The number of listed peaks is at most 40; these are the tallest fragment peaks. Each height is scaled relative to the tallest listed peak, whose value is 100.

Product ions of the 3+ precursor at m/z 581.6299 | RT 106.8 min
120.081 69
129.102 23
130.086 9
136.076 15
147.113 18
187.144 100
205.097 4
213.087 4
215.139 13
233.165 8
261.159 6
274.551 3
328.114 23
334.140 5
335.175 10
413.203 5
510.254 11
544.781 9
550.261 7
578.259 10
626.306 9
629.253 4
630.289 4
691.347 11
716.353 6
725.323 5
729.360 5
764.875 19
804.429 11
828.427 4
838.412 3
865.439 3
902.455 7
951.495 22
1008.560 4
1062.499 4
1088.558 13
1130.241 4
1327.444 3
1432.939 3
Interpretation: TLPDDLHFLNLEGMK
Posterior probability: 98%
Modifications: none
Share of listed intensity explained: 80%
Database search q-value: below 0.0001
Species: Homo sapiens
Neutral mass: 1741.868 Da
Assignments:
imm F	120.081
y1-H2O	129.102
y1-NH3	130.086
y1	147.113
a2	187.144
int. PD	213.087
b2	215.139
int. FL-CO	233.165
int. FL	261.159
int. PDD	328.114
y3	335.175
y13(3+)	510.254
y9(2+)	544.781
int. PDDLH	578.259
y6	691.347
y12(2+)	716.353
int. PDDLHF	725.323
y13(2+)	764.875
y7	804.429
y8	951.495
y9	1088.558

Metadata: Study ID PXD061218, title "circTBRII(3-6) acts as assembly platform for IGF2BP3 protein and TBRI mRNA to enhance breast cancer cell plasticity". Sample source (organism): Homo sapiens. Recorded for this sample: strain: MDA-MB-231; material: cell lysate; extract: RNA pull-down with biotinylated antisense probe, on-bead tryptic digest. Digested with trypsin. Measured on Orbitrap Exploris 480 (HCD).